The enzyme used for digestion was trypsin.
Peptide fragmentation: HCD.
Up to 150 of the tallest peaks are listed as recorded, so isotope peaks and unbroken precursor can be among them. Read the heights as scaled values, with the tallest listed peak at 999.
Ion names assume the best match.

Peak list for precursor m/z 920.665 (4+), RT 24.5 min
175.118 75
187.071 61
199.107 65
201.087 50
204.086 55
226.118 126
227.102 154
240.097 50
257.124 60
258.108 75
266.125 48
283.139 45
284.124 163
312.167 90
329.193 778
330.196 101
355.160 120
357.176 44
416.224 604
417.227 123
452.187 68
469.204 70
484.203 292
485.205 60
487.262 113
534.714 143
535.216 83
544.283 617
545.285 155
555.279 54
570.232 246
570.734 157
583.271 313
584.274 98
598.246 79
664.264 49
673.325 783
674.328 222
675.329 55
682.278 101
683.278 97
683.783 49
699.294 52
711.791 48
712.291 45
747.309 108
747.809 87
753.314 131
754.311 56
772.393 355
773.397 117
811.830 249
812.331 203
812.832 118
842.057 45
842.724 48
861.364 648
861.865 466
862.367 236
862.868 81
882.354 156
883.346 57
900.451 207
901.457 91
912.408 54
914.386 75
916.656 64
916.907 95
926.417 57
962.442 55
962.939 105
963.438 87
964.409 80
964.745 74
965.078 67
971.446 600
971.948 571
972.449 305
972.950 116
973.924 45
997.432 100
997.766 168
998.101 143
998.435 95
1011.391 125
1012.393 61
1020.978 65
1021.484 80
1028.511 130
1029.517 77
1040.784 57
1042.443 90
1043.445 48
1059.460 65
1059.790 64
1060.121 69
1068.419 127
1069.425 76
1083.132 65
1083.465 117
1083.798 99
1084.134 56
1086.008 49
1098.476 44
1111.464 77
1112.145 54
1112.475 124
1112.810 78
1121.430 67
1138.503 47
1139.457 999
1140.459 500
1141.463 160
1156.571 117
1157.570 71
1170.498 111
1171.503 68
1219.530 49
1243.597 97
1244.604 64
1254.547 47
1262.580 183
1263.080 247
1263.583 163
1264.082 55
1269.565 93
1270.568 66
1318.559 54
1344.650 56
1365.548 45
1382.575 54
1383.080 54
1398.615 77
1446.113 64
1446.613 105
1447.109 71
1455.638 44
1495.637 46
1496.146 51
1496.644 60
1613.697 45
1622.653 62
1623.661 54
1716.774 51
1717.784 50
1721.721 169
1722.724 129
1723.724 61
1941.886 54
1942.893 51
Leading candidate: unknown
Neutral mass: 3678.631 Da